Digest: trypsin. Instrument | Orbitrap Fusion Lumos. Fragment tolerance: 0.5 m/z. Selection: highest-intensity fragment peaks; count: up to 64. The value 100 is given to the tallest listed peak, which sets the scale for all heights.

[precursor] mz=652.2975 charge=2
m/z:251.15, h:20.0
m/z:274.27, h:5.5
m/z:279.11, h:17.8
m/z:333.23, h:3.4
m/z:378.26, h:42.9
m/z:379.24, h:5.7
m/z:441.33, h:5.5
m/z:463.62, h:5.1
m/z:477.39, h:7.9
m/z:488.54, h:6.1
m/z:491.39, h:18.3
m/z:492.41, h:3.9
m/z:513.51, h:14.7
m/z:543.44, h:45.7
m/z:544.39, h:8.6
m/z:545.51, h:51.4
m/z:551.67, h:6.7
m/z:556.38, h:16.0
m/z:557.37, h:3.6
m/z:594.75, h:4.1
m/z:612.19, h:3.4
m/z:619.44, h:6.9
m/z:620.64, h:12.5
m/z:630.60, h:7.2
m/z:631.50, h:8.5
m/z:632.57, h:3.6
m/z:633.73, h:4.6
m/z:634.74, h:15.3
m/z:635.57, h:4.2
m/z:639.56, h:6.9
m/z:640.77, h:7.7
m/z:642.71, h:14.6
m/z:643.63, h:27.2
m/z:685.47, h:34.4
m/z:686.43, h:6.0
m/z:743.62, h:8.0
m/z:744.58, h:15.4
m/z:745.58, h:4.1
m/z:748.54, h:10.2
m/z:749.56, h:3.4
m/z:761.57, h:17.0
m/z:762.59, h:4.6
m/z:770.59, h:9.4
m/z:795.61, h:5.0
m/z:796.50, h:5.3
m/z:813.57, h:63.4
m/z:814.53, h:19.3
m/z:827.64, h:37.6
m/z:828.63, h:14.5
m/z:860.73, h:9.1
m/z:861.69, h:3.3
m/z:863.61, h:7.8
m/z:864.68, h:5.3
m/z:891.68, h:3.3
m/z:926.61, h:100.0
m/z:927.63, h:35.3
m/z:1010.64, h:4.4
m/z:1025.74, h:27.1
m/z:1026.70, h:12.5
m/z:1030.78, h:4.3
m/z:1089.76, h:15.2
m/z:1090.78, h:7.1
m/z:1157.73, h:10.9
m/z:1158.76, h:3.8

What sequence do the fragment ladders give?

A neutral mass of 1302.580 Da follows from the precursor at m/z 652.2975 with charge 2+.

The y ions, taken from the C-terminus, build up from water plus a proton (19.018):
y(n) 441.33: +422.31 = residues left unassigned
y(n) 556.38: +115.05 = D
y(n) 685.47: +129.09 = E
y(n) 813.57: +128.10 = K/Q
y(n) 926.61: +113.04 = L/I
y(n) 1025.74: +99.13 = V
How far from the last y ion to MH+? 277.85 = tentatively D + Y, or F + M, or M + M(+15.99), order unknown

b series, N-terminal end first, starting from the mass of a proton (1.007):
b2 279.11: +278.10 = tentatively D + Y, or F + M, or M + M(+15.99), order unknown
b3 378.26: +99.15 = V
b4 491.39: +113.13 = L/I
b5 619.44: +128.05 = K/Q
b6 748.54: +129.10 = E
b7 863.61: +115.07 = D
b8 1010.64: +147.03 = F
b9 1157.73: +147.09 = tentatively F, or M(+15.99)
From the end of the b ladder to the whole peptide (MH+, less water): 127.85 = K/Q

Together the steps give [278.10 Da]VL(K/Q)EDF[147.09 Da](K/Q), with each open stretch written as its mass. Read L as L or I.

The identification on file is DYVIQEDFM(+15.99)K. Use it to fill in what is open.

278.10 = DY (calculated 278.090)
147.09 = M(+15.99) (calculated 147.035)
Whole peptide: calculated 1302.580 Da, measured 1302.580.

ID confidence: almost certain
Fragment matches:
* 441.33 = y3
* 556.38 = y4
* 685.47 = y5
* 813.57 = y6
* 926.61 = y7
* 1025.74 = y8
* 513.51 = y8 2+
* 279.11 = b2
* 378.26 = b3
* 491.39 = b4
* 619.44 = b5
* 748.54 = b6
* 863.61 = b7
* 1010.64 = b8
* 1157.73 = b9
* 795.61 = y6-H2O
* 796.50 = y6-NH3
* 251.15 = a2
* 643.63 = p-H2O 2+
* 379.24 = b3 isotope
* 492.41 = b4 isotope
* 557.37 = y4 isotope
* 686.43 = y5 isotope
* 749.56 = b6 isotope
* 814.53 = y6 isotope
* 864.68 = b7 isotope
* 927.63 = y7 isotope
* 1026.70 = y8 isotope
* 1158.76 = b9 isotope